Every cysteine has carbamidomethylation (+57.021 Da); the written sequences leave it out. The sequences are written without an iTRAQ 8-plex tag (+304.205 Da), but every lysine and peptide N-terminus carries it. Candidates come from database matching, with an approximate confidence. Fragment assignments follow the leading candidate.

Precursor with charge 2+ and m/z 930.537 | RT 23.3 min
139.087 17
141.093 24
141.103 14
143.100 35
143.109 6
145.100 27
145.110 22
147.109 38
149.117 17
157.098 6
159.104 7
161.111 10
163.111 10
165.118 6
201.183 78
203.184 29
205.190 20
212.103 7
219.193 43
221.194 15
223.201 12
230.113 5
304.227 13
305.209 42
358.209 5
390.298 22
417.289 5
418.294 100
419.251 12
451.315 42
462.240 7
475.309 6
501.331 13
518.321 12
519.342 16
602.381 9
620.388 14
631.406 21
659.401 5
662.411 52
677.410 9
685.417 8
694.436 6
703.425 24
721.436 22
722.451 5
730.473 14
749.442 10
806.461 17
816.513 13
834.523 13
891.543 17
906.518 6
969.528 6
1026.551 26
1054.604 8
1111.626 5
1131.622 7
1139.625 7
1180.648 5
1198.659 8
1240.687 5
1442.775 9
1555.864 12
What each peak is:
internal-PN	212.103
cleaved tag	305.209
a1	390.298
b1	418.294
y1	451.315
b2-H2O	501.331
b2	519.342
b3-H2O	602.381
b3	620.388
y3	662.411
b4-H2O	703.425
b4	721.436
y4	749.442
y5	806.461
b5-H2O	816.513
b5	834.523
b6	891.543
y6	969.528
y7	1026.551
b7	1054.604
b8	1111.626
y8	1139.625
b9-H2O	1180.648
b9	1198.659
y9	1240.687
y11	1442.775
Sequence: ITTTIGYGSPNK - secure, 99%
Modifications: only the fixed ones; Elemental formula: C69[13C]14H138N20[15N]2O25; Calculated mass: 1859.0614 Da; Intensity explained: 46%; Cleavages seen: 10 of 11; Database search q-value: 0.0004; Order not shown by the fragments: P10-N11

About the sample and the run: Sample origin: Microcystis aeruginosa. Sample conditions: strain: FACHB-905; material: cells; medium: BG-11 with varied phosphorus; time: 7 days; mixed conditions: phosphorus 5.4 mg/L (2 replicates), 0.054 mg/L (3 replicates), 0 mg/L (3 replicates); fraction: SCX fraction 5. Protease used: trypsin. Instrument and fragmentation method: Q Exactive HF, HCD.